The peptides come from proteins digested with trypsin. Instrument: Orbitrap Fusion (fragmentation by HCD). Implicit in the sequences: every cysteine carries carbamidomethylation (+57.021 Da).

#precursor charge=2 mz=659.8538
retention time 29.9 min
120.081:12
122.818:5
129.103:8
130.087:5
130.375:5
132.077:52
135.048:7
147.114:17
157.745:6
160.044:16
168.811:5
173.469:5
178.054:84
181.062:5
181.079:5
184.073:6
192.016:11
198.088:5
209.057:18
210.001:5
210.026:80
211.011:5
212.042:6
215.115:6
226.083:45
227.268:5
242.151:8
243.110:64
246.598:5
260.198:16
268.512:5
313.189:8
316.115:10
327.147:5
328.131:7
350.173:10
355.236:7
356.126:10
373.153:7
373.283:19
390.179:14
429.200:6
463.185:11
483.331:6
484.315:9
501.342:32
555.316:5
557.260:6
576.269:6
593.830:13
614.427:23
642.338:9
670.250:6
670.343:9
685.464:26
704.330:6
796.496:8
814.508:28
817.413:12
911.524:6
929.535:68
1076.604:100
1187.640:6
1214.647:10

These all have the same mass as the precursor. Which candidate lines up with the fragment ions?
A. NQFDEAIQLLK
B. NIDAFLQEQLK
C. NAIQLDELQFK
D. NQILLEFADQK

A
b and y ion matches: 11 for A, 2 for B, 1 for C and 3 for D.

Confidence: very strong
Annotated peaks:
m/z 120.081: F immonium
m/z 129.103: y1-18
m/z 130.087: y1-17
m/z 147.114: y1
m/z 215.115: a2
m/z 226.083: b2-17
m/z 242.151: internal IQ
m/z 243.110: b2
m/z 260.198: y2
m/z 313.189: internal AIQ
m/z 316.115: internal DEA
m/z 355.236: internal IQL
m/z 373.153: b3-17
m/z 373.283: y3
m/z 390.179: b3
m/z 429.200: internal DEAI
m/z 463.185: internal FDEA
m/z 483.331: y4-18
m/z 484.315: y4-17
m/z 501.342: y4
m/z 593.830: y10-18^2
m/z 614.427: y5
m/z 685.464: y6
m/z 796.496: y7-18
m/z 814.508: y7
m/z 911.524: y8-18
m/z 929.535: y8
m/z 1076.604: y9
m/z 1187.640: y10-17